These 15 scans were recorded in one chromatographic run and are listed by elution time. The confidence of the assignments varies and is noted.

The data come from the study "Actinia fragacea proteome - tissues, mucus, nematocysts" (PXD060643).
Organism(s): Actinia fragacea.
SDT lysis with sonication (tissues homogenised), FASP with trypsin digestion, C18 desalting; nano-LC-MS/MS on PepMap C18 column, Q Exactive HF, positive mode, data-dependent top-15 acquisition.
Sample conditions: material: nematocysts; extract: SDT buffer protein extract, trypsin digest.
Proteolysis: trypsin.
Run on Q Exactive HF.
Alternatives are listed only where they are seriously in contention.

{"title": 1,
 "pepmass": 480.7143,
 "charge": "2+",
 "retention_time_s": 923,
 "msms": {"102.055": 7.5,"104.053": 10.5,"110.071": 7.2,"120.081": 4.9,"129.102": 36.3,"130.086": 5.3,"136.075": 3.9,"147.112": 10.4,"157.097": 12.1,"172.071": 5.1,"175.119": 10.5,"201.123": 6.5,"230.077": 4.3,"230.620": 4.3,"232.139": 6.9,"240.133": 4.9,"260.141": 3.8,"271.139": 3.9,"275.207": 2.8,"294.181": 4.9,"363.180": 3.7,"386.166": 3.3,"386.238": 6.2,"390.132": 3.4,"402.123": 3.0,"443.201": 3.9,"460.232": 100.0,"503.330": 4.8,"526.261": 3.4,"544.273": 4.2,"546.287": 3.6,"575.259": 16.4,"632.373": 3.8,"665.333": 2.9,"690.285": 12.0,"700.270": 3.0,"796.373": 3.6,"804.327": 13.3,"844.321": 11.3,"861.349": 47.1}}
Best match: VGNDDPMGR (prob. 99%)
Error: +1.0 ppm
Matched intensity: 75%
Cleavages seen: 8 of 8
Observed mass: 959.414 Da
Peak identities: 104.053 is imm(M), 129.102 is a2, 157.097 is b2, 172.071 is int. GN, 175.119 is y1, 230.077 is int. ND, 230.620 is y4^2, 232.139 is y2, 271.139 is b3, 363.180 is y3, 386.166 is b4, 402.123 is int. GNDD, 443.201 is y4-NH3, 460.232 is y4, 575.259 is y5, 690.285 is y6, 804.327 is y7, 844.321 is y8-NH3, 861.349 is y8

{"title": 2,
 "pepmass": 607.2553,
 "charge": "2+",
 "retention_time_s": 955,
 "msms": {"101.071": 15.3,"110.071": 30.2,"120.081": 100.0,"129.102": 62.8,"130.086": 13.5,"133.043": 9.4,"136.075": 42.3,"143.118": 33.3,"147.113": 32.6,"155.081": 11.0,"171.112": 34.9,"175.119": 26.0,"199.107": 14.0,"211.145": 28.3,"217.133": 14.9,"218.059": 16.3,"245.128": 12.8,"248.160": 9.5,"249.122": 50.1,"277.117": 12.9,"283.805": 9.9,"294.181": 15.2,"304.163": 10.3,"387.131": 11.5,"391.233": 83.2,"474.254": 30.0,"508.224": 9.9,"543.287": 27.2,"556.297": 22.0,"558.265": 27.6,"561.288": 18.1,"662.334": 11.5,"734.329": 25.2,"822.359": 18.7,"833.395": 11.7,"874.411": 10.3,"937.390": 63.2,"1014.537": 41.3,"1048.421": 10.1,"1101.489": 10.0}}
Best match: FEDC[+57.0215]TSPETK (prob. 99%)
Error: -0.7 ppm
Matched intensity: 43%
Cleavages seen: 7 of 9
Observed mass: 1212.496 Da
Peak identities: 120.081 is imm(F), 129.102 is y1-H2O, 130.086 is y1-NH3, 133.043 is imm(C(cam)), 147.113 is y1, 248.160 is y2, 249.122 is a2, 277.117 is b2, 474.254 is y4, 561.288 is y5, 662.334 is y6, 822.359 is y7, 937.390 is y8, 1048.421 is y9-H2O

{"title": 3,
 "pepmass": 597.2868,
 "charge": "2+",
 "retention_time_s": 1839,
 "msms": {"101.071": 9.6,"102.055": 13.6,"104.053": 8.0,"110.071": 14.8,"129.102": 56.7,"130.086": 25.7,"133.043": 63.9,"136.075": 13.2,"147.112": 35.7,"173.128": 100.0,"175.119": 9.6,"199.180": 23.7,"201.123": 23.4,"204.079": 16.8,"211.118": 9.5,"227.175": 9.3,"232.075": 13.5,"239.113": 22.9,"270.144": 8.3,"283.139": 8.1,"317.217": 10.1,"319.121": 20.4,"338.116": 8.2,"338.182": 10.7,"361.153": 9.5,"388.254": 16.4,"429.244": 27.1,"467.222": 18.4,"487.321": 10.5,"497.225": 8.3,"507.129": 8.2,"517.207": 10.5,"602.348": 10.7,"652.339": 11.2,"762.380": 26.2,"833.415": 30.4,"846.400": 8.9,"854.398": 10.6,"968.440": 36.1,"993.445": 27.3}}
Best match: SLC[+57.0215]AC[+57.0215]DVAAVK (prob. 99%)
Error: +0.9 ppm
Matched intensity: 61%
Cleavages seen: 8 of 10
Observed mass: 1192.559 Da
Peak identities: 129.102 is y1-H2O, 130.086 is y1-NH3, 133.043 is imm(C(cam)), 147.112 is y1, 173.128 is a2, 201.123 is b2, 204.079 is int. C[+57.0215]A-CO, 232.075 is int. C[+57.0215]A, 317.217 is y3, 361.153 is b3, 388.254 is y4, 487.321 is y5, 497.225 is y9^2, 507.129 is int. C[+57.0215]AC[+57.0215]D, 602.348 is y6, 762.380 is y7, 833.415 is y8, 993.445 is y9

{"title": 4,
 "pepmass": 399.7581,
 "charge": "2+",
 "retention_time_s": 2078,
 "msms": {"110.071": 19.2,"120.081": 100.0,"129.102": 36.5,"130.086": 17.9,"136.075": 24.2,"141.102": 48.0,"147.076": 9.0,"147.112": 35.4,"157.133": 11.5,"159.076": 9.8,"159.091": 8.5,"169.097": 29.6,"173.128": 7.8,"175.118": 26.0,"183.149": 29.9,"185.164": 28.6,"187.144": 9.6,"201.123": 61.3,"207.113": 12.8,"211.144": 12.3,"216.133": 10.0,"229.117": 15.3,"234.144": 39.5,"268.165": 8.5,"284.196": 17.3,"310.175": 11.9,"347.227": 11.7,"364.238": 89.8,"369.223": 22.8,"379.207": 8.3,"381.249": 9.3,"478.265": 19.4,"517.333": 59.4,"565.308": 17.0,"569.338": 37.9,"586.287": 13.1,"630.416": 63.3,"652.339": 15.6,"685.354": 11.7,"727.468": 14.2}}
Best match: APLGLISK (prob. 99%)
Error: +0.7 ppm
Matched intensity: 58%
Cleavages seen: 6 of 7
Observed mass: 797.502 Da
Peak identities: 129.102 is y1-H2O, 130.086 is y1-NH3, 141.102 is a2, 147.112 is y1, 169.097 is b2, 173.128 is int. IS-CO, 183.149 is int. PL-CO, 201.123 is int. IS, 211.144 is int. PL, 216.133 is y2-H2O, 234.144 is y2, 268.165 is int. PLG, 284.196 is int. LGL, 347.227 is y3, 364.238 is y7^2, 381.249 is int. PLGL, 517.333 is y5, 630.416 is y6, 727.468 is y7

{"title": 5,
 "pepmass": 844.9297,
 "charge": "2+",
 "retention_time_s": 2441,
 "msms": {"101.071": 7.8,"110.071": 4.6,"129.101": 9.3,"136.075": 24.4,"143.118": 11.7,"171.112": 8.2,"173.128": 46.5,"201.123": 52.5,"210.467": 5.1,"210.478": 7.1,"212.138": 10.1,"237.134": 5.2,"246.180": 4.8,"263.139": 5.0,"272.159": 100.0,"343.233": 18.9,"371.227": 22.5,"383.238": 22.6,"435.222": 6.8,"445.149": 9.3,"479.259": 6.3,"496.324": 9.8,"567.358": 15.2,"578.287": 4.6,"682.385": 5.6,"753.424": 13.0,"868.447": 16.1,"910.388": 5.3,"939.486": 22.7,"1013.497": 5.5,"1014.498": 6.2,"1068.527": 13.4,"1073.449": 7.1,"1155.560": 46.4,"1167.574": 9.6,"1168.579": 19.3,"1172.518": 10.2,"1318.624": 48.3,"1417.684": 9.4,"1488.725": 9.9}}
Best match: TVAVYSEADADALHVK (prob. 99%)
Error: +1.9 ppm
Matched intensity: 83%
Cleavages seen: 13 of 15
Observed mass: 1687.845 Da
Peak identities: 110.071 is imm(H), 129.101 is y1-H2O, 136.075 is imm(Y), 143.118 is int. VA-CO, 171.112 is int. VA, 173.128 is a2, 201.123 is b2, 237.134 is int. HV, 246.180 is y2, 263.139 is int. VY, 272.159 is b3, 343.233 is a4, 371.227 is b4, 383.238 is y3, 496.324 is y4, 567.358 is y5, 578.287 is y11^2, 682.385 is y6, 753.424 is y7, 868.447 is y8, 939.486 is y9, 1068.527 is y10, 1155.560 is y11, 1318.624 is y12, 1417.684 is y13, 1488.725 is y14

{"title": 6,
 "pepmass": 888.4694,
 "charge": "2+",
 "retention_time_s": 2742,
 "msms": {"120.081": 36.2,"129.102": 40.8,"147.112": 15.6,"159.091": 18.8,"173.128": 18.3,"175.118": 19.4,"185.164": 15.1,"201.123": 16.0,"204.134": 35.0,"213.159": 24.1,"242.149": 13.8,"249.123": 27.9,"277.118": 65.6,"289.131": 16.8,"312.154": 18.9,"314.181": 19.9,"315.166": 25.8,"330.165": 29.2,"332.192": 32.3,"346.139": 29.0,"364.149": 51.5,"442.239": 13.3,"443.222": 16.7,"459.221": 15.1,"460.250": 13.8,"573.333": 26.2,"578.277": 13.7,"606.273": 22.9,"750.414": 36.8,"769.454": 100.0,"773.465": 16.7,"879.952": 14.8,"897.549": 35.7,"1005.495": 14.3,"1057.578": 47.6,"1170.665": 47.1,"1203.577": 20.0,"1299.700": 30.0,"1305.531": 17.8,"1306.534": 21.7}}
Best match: FESLELC[+57.0215]KPVLQQGK (prob. 99%)
Error: -2.5 ppm
Matched intensity: 88%
Cleavages seen: 12 of 14
Observed mass: 1774.924 Da
Peak identities: 120.081 is imm(F), 129.102 is y1-H2O, 147.112 is y1, 173.128 is int. SL-CO, 185.164 is int. VL-CO, 201.123 is int. SL, 204.134 is y2, 213.159 is int. VL, 242.149 is int. LQ, 249.123 is a2, 277.118 is b2, 289.131 is int. C[+57.0215]K, 312.154 is int. ESL-H2O, 314.181 is y3-H2O, 315.166 is y3-NH3, 330.165 is int. ESL, 332.192 is y3, 346.139 is b3-H2O, 364.149 is b3, 442.239 is y4-H2O, 443.222 is y4-NH3, 459.221 is b4-H2O, 460.250 is y4, 573.333 is y5, 578.277 is a5, 606.273 is b5, 750.414 is y13^2, 769.454 is y7, 879.952 is prec-NH3^2, 897.549 is y8, 1057.578 is y9, 1170.665 is y10, 1299.700 is y11

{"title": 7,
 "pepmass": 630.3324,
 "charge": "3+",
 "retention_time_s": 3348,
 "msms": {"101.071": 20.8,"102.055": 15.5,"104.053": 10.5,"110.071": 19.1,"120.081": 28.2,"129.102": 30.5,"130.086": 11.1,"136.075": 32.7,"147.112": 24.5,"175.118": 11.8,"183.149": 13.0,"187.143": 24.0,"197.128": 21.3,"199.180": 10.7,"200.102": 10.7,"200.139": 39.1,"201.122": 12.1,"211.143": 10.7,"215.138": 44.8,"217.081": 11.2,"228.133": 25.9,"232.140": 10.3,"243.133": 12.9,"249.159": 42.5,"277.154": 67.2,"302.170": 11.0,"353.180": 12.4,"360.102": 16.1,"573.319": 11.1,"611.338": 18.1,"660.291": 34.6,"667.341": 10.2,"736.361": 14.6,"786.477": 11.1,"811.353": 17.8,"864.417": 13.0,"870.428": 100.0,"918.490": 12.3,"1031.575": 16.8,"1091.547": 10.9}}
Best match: QEVNTIINLQQQMTTK (prob. 90%)
Error: +1.6 ppm
Matched intensity: 19%
Cleavages seen: 4 of 15
Observed mass: 1887.975 Da
Peak identities: 101.071 is a1, 102.055 is imm(E), 104.053 is imm(M), 129.102 is y1-H2O, 130.086 is y1-NH3, 147.112 is y1, 667.341 is b6-H2O, 736.361 is y6, 864.417 is y7, 1091.547 is y9

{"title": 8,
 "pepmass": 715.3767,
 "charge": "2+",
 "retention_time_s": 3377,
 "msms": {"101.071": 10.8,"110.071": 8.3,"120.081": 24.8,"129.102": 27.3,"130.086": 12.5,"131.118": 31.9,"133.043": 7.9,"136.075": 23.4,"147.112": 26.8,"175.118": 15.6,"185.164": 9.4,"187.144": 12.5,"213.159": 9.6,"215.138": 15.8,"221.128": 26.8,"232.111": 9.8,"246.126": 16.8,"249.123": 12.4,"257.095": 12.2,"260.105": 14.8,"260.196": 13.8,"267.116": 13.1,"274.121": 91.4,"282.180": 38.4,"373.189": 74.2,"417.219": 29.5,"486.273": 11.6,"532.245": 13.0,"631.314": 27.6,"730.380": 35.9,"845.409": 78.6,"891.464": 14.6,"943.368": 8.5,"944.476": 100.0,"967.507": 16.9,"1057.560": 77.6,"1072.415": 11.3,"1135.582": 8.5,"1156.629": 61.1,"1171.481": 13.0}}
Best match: LC[+57.0215]VIVDVVDQNR (prob. 99%)
Error: -0.5 ppm
Matched intensity: 65%
Cleavages seen: 9 of 11
Observed mass: 1428.739 Da
Peak identities: 101.071 is imm(Q), 133.043 is imm(C(cam)), 175.118 is y1, 185.164 is int. VI-CO, 213.159 is int. VI, 232.111 is int. C[+57.0215]V-CO, 246.126 is a2, 260.105 is int. C[+57.0215]V, 274.121 is b2, 373.189 is b3, 417.219 is y3, 486.273 is b4, 532.245 is y4, 631.314 is y5, 730.380 is y6, 845.409 is y7, 944.476 is y8, 1057.560 is y9, 1156.629 is y10

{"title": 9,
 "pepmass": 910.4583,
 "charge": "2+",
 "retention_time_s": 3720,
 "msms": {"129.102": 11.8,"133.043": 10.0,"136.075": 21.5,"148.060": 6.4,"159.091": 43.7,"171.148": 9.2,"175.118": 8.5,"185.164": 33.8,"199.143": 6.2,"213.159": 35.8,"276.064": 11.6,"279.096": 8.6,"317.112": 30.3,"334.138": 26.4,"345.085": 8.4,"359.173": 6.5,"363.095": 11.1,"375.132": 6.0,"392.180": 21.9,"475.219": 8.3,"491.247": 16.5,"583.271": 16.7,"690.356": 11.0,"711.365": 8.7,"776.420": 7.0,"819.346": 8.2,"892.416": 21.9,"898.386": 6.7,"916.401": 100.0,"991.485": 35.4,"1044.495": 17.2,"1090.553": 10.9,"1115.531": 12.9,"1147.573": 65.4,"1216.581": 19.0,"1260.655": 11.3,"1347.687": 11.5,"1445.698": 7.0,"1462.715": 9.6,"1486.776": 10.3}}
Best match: VLYDLTAKPPGTTEWE (prob. 99%)
Error: -1.1 ppm
Matched intensity: 56%
Cleavages seen: 9 of 15
Observed mass: 1818.902 Da
Peak identities: 136.075 is imm(Y), 148.060 is y1, 159.091 is imm(W), 185.164 is a2, 213.159 is b2, 279.096 is int. YD, 334.138 is y2, 392.180 is int. LYD, 491.247 is b4, 583.271 is int. PPGTTE, 776.420 is b7, 819.346 is y7, 898.386 is y8-H2O, 916.401 is y8, 1044.495 is y9, 1115.531 is y10, 1216.581 is y11, 1486.776 is b14

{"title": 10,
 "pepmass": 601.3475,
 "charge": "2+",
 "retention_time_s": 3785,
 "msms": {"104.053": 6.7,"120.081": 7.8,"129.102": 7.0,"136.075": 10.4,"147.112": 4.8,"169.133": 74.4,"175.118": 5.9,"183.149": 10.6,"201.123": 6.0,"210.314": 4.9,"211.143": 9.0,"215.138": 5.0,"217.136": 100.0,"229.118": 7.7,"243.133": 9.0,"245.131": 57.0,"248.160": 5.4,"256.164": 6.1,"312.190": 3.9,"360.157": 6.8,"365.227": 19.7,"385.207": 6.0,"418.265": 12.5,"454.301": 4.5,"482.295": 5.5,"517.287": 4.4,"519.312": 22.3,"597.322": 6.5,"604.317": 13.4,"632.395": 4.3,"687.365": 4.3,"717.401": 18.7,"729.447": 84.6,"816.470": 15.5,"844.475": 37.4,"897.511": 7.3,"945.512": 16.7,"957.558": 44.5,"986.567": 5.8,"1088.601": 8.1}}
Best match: LMIDPITGLTK (prob. 99%)
Error: +1.4 ppm
Matched intensity: 68%
Cleavages seen: 9 of 10
Observed mass: 1200.680 Da
Peak identities: 104.053 is imm(M), 129.102 is y1-H2O, 147.112 is y1, 183.149 is int. PI-CO, 201.123 is int. ID-CO, 211.143 is int. PI, 215.138 is int. IT, 217.136 is a2, 229.118 is int. ID, 245.131 is b2, 248.160 is y2, 312.190 is int. PIT, 360.157 is int. MID, 365.227 is y7^2, 418.265 is y4, 482.295 is int. PITGL, 519.312 is y5, 632.395 is y6, 729.447 is y7, 844.475 is y8, 957.558 is y9, 1088.601 is y10

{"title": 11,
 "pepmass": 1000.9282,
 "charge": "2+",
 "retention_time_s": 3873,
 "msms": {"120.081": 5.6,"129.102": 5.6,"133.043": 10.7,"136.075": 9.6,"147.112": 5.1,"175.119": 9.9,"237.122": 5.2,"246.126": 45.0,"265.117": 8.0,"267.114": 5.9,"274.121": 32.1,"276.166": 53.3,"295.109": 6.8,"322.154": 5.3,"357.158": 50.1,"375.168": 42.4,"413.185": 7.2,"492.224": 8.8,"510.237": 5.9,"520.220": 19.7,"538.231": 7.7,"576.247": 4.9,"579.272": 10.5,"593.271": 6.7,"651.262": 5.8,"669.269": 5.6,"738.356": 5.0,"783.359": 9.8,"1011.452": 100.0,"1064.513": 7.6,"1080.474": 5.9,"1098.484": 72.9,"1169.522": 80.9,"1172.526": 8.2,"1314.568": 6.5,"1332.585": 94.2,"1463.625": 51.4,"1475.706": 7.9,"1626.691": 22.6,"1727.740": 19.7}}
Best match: C[+57.0215]LTYMYASPMGFTSDTR (prob. 99%)
Error: -3.0 ppm
Matched intensity: 92%
Cleavages seen: 11 of 16
Observed mass: 1999.842 Da
Peak identities: 120.081 is imm(F), 133.043 is a1, 136.075 is imm(Y), 175.119 is y1, 237.122 is int. TY-CO, 246.126 is a2, 265.117 is int. TY, 267.114 is int. YM-CO, 274.121 is b2, 276.166 is y2, 295.109 is int. YM, 357.158 is b3-H2O, 375.168 is b3, 510.237 is a4, 520.220 is b4-H2O, 538.231 is b4, 579.272 is y5, 651.262 is b5-H2O, 669.269 is b5, 783.359 is y7, 1011.452 is y9, 1080.474 is y10-H2O, 1098.484 is y10, 1169.522 is y11, 1314.568 is y12-H2O, 1332.585 is y12, 1463.625 is y13, 1626.691 is y14, 1727.740 is y15

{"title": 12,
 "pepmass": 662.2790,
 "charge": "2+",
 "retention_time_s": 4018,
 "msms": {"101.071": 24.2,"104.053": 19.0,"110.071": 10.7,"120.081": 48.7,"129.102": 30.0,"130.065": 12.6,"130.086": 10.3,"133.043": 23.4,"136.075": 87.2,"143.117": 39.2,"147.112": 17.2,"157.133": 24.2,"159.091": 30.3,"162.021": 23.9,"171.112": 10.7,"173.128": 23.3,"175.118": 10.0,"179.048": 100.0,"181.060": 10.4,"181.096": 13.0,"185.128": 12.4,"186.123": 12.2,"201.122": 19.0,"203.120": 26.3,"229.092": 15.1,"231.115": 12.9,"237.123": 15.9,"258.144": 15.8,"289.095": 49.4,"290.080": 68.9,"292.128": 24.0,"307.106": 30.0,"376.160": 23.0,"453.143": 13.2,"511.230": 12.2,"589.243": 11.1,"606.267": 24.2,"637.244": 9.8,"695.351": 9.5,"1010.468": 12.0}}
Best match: MVNNFFTYQC[+57.0215] (prob. 90%)
Error: +0.8 ppm
Matched intensity: 61%
Cleavages seen: 4 of 9
Observed mass: 1322.543 Da
Peak identities: 101.071 is imm(Q), 104.053 is imm(M), 120.081 is imm(F), 133.043 is imm(C(cam)), 136.075 is imm(Y), 179.048 is y1, 203.120 is a2, 229.092 is int. NN, 231.115 is b2, 289.095 is y2-H2O, 290.080 is y2-NH3, 292.128 is int. YQ, 307.106 is y2, 376.160 is int. NNF, 453.143 is y3-NH3, 589.243 is b5-NH3, 606.267 is b5

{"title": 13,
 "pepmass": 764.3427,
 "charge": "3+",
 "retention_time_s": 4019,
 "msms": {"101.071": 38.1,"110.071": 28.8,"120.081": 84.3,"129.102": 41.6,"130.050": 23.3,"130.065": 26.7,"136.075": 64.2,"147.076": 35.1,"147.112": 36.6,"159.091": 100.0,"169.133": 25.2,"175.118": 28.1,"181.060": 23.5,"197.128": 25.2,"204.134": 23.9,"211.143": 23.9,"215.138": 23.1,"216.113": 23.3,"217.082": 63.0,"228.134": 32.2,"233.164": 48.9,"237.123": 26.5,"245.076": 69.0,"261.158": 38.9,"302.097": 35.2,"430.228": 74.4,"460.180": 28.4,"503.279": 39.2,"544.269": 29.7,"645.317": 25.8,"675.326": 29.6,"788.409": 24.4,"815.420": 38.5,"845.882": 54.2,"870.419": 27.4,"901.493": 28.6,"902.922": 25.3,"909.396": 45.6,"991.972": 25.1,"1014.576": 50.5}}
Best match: DEGWLAEHMM[+15.9949]IM[+15.9949]GLTNPEGK (prob. 35%); or DEGWLAEHM[+15.9949]MIM[+15.9949]GLTNPEGK (prob. 30%); or DEGWLAEHM[+15.9949]M[+15.9949]IMGLTNPEGK (prob. 25%)
Observed mass: 2290.006 Da
Peak identities, taking the likeliest candidate: 110.071 is imm(H), 129.102 is y1-H2O, 147.112 is y1, 159.091 is imm(W), 204.134 is y2, 217.082 is a2, 245.076 is b2, 302.097 is b3, 430.228 is y4, 544.269 is y5, 645.317 is y6, 815.420 is y8, 845.882 is y15^2

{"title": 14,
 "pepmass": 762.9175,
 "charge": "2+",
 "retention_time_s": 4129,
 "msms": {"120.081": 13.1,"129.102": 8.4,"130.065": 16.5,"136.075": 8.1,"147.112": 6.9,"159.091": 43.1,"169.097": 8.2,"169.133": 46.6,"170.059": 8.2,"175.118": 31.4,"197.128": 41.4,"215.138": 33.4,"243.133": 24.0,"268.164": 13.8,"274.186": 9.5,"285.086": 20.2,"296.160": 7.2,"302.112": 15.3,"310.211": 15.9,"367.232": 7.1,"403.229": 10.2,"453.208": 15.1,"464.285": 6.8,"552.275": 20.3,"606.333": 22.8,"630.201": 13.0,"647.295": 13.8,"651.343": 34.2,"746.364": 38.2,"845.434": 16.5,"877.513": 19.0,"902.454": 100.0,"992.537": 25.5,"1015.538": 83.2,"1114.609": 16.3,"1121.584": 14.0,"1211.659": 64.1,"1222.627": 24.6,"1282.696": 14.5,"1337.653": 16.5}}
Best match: EIAPVLGVVEDEVR (prob. 99%)
Error: +0.6 ppm
Matched intensity: 65%
Cleavages seen: 11 of 13
Observed mass: 1523.820 Da
Peak identities: 169.097 is int. AP, 169.133 is int. PV-CO, 175.118 is y1, 197.128 is int. PV, 215.138 is a2, 243.133 is b2, 268.164 is int. APV, 274.186 is y2, 296.160 is b3-H2O, 310.211 is int. PVL, 367.232 is int. PVLG, 403.229 is y3, 606.333 is y11^2, 647.295 is y5, 746.364 is y6, 845.434 is y7, 902.454 is y8, 1015.538 is y9, 1114.609 is y10, 1211.659 is y11, 1282.696 is y12

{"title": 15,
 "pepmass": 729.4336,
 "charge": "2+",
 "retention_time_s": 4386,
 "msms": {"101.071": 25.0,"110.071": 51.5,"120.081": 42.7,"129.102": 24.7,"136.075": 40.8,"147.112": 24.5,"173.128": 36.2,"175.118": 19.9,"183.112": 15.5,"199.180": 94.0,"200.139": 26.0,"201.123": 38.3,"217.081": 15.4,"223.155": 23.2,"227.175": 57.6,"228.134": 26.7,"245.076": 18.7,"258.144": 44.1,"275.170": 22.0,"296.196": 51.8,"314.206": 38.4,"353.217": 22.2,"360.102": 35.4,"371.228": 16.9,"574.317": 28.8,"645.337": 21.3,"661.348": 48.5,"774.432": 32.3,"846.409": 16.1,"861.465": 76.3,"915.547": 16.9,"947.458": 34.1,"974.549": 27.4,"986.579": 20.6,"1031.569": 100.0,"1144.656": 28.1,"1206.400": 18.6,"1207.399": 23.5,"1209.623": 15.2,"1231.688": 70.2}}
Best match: LLSLGLSLSGLEQK (prob. 99%)
Error: +1.7 ppm
Matched intensity: 65%
Cleavages seen: 10 of 13
Observed mass: 1456.853 Da
Peak identities: 101.071 is imm(Q), 129.102 is y1-H2O, 147.112 is y1, 173.128 is int. LS-CO, 183.112 is int. LS-H2O, 199.180 is a2, 201.123 is int. LS, 227.175 is b2, 258.144 is y2-NH3, 275.170 is y2, 296.196 is b3-H2O, 314.206 is b3, 371.228 is int. LSLG, 574.317 is y5, 661.348 is y6, 774.432 is y7, 861.465 is y8, 974.549 is y9, 1031.569 is y10, 1144.656 is y11, 1231.688 is y12